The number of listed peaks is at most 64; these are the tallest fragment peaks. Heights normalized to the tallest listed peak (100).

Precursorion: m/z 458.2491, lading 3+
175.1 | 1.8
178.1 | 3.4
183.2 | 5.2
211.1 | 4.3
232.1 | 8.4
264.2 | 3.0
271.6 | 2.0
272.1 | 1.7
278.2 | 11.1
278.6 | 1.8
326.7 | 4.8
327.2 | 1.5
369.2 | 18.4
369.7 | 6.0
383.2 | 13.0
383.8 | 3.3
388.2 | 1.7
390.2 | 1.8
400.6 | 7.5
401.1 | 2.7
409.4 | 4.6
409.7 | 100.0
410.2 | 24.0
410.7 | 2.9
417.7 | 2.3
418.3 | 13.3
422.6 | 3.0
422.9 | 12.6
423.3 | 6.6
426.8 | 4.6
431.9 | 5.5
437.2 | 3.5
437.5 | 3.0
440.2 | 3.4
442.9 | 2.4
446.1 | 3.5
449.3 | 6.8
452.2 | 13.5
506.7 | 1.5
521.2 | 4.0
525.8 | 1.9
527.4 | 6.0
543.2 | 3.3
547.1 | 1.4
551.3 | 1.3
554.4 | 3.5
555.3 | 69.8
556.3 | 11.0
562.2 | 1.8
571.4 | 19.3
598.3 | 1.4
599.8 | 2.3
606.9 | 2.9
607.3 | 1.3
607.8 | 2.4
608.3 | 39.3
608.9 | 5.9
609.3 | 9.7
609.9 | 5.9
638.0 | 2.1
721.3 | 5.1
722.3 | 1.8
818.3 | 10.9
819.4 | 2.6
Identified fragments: 409.7: y(7)^2+ | 555.3: b(2) | 608.3: y(5) | 571.4: b(7)^2+ | 452.2: p-H2O^3+ | 418.3: b(1) | 383.2: b(4)^2+ | 278.2: b(2)^2+ | 556.3: b(2) iso1 | 818.3: y(7) | 232.1: y(2) | 527.4: a(2) | 721.3: y(6) | 326.7: b(3)^2+ | 426.8: b(5)^2+ | 521.2: y(4) | 819.4: y(7) iso1 | 599.8: b(8)^2+ | 722.3: y(6) iso1
Plausible peptides:
  (tmtpro)-IHPLSC(cam)EGR (prob. 99%)
Elemental formula: C52[13C]7H98N16[15N]2O17S; Calculated mass: 1371.7254 Da; Error: +0.1 ppm; Explained intensity: 63%; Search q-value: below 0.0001; Protein's organism: Streptomyces formicae; Order not fixed by the main ion series: C6-E7

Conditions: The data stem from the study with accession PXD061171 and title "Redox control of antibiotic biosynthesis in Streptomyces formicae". The origin of the sample is Streptomyces formicae. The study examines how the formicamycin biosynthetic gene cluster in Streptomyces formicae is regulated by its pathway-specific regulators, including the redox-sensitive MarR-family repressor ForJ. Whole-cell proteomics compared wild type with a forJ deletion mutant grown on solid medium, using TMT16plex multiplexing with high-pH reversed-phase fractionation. Sample details: material: whole-cell biomass; medium: SFM agar; time: 5 days growth. Digestion was done with trypsin. Spectra from Orbitrap Eclipse, fragmentation method CID. Low-resolution MS/MS; allow 0.5 m/z on fragment masses.